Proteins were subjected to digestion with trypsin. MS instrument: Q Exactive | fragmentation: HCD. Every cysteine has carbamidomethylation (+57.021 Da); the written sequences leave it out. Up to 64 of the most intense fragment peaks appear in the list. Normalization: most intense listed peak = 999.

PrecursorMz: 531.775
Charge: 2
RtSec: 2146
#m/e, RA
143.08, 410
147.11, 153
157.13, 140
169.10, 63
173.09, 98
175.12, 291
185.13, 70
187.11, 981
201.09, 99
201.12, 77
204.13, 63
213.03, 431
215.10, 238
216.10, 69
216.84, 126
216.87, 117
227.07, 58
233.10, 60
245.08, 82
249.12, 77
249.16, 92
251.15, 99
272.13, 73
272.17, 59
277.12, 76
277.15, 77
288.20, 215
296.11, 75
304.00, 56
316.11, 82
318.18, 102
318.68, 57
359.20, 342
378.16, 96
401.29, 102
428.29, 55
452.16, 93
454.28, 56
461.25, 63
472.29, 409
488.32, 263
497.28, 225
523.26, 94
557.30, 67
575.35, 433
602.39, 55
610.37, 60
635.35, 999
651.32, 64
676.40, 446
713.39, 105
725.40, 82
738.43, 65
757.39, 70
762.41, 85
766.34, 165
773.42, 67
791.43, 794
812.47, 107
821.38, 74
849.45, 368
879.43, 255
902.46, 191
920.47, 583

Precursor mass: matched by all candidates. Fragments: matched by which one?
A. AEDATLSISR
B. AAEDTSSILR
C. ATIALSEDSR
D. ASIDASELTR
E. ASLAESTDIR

(B)

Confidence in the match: 0.99
Identified fragments: 791.43 -> y7, 920.47 -> y8, 676.40 -> y6, 575.35 -> y5, 143.08 -> b2, 175.12 -> y1, 488.32 -> y4, 288.20 -> y2, 902.46 -> y8-H2O, 401.29 -> y3, 523.26 -> p-NH3^2+, 316.11 -> AED internal, 272.13 -> b3, 773.42 -> y7-H2O